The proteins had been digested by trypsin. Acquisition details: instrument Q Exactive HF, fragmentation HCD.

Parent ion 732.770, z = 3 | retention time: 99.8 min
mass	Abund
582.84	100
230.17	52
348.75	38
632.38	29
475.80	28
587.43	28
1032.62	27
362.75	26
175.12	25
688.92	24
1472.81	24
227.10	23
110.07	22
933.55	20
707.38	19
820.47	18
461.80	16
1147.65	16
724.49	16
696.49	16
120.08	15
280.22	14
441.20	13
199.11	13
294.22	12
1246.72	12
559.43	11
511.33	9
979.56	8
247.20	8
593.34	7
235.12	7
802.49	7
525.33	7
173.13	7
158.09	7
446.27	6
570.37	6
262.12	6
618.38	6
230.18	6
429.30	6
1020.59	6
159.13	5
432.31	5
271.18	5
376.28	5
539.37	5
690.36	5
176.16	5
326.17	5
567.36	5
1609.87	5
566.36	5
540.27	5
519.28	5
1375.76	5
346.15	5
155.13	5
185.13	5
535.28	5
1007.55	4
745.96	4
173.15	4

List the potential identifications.
[TMT6plex]-K[TMT6plex]HPEVDVLINFASLR (confidence 0.99)

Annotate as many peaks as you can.
110.07: immonium H, 120.08: immonium F, 158.09: y1-17, 175.12: y1, 199.11: int(PE-28), 227.10: int(PE), 230.17: cleaved tag, 235.12: int(HP), 262.12: int(NF), 271.18: y2-17, 294.22: b1^2+, 326.17: int(PEV), 362.75: b2^2+, 441.20: int(PEVD), 446.27: y4, 475.80: b4^2+, 525.33: b5^2+, 540.27: int(PEVDV), 559.43: a1, 582.84: b6^2+, 587.43: b1, 593.34: y5, 632.38: b7^2+, 688.92: b8^2+, 690.36: y6-17, 696.49: a2, 707.38: y6, 724.49: b2, 802.49: b10^2+, 820.47: y7, 933.55: y8, 1032.62: y9, 1147.65: y10, 1246.72: y11, 1375.76: y12, 1472.81: y13, 1609.87: y14

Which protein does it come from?
ATP-citrate synthase (ACLY, P53396), residues 562 to 576.

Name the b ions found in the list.
b1, b2, b4, b5, b6, b7, b8 and b10.

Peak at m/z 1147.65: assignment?
m/z 1147.65 is assigned as y10, that is, the last 10 residues (DVLINFASLR), charge 1+.